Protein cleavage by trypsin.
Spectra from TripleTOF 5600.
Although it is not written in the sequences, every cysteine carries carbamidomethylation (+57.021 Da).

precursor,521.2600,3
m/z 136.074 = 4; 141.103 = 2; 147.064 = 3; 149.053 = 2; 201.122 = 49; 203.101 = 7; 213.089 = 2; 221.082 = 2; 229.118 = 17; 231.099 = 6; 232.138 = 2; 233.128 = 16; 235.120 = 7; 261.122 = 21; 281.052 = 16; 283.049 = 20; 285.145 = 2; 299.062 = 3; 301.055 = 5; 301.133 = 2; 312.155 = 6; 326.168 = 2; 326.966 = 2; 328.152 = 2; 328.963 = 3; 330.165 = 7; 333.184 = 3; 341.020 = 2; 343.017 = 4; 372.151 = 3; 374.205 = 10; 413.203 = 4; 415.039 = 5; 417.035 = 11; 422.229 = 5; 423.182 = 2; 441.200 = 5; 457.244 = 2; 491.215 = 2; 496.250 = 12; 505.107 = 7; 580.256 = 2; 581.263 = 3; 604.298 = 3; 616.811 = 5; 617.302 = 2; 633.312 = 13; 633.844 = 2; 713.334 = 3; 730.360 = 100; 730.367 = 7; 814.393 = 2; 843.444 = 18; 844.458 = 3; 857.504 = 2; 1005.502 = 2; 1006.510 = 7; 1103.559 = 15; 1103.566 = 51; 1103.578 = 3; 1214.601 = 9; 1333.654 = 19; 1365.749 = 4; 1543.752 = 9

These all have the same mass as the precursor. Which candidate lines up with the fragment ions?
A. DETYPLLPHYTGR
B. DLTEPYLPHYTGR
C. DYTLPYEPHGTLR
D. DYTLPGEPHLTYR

B fits best.

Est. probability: 99%
Assignments: 136.074 -> Imm-Y, 201.122 -> a2, 203.101 -> TE-CO internal, 229.118 -> b2, 231.099 -> TE internal, 232.138 -> y2, 233.128 -> PY-CO internal, 235.120 -> PH internal, 261.122 -> PY internal, 312.155 -> b3-H2O, 330.165 -> b3, 333.184 -> y3, 374.205 -> PYL internal, 422.229 -> y7^2+, 441.200 -> b4-H2O, 491.215 -> TEPY internal, 496.250 -> y4, 616.811 -> y10^2+, 633.312 -> y5, 713.334 -> y6-NH3, 730.360 -> y6, 814.393 -> b7-H2O, 843.444 -> y7, 1006.510 -> y8, 1103.566 -> y9, 1214.601 -> y10-H2O, 1333.654 -> y11